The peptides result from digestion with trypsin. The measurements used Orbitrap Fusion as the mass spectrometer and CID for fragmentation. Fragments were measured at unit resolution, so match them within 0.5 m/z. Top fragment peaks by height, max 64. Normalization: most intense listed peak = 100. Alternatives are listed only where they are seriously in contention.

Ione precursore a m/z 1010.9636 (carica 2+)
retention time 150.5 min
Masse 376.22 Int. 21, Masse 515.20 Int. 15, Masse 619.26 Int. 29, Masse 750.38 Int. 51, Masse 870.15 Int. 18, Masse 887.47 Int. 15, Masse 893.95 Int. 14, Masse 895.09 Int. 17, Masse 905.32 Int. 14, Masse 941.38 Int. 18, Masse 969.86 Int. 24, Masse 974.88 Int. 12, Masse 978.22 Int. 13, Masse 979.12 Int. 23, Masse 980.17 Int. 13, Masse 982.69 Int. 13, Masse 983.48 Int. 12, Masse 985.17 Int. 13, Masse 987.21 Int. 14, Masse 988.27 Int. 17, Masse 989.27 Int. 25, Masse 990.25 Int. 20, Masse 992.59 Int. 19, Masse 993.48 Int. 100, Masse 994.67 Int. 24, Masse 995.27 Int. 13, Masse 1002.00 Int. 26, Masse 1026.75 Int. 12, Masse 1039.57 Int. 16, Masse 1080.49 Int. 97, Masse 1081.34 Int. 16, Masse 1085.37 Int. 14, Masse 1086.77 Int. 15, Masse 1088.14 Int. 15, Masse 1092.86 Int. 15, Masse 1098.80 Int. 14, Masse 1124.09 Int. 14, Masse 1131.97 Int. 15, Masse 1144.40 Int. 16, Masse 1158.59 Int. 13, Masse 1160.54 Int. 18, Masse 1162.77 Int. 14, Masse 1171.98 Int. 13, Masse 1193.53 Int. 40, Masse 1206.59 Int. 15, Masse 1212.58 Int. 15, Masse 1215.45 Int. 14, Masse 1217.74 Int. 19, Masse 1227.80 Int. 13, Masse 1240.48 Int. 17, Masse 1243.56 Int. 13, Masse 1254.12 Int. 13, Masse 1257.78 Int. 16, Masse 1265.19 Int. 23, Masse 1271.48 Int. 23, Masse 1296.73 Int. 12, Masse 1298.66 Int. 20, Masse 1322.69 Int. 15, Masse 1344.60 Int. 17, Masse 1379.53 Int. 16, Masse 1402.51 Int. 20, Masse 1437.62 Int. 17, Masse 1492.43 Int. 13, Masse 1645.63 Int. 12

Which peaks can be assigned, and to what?
376.22 = y1 +K(tmt) | 619.26 = y3 +NE | 750.38 = y4 +M | 993.48 = y6 +GW | 1080.49 = y7 +S | 1193.53 = y8 +L | 1322.69 = y9 +E | 1437.62 = y10 +D | 893.95 = y13²⁺ +SDF | 941.38 = b8 | 1085.37 = b10 +SG | 1271.48 = b11 +W | 1402.51 = b12 +M | 1645.63 = b14 +NE | 1002.00 = prec-H2O²⁺ | 994.67 = y6 iso1 | 1081.34 = y7 iso1

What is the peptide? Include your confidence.
* FSSDFDELSGWMNEK(tmt) (99%)

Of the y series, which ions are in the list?
y1, y3, y4, y6, y7, y8, y9, y10 and y13.

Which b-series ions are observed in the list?
b8, b10, b11, b12 and b14.

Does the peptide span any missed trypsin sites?
No.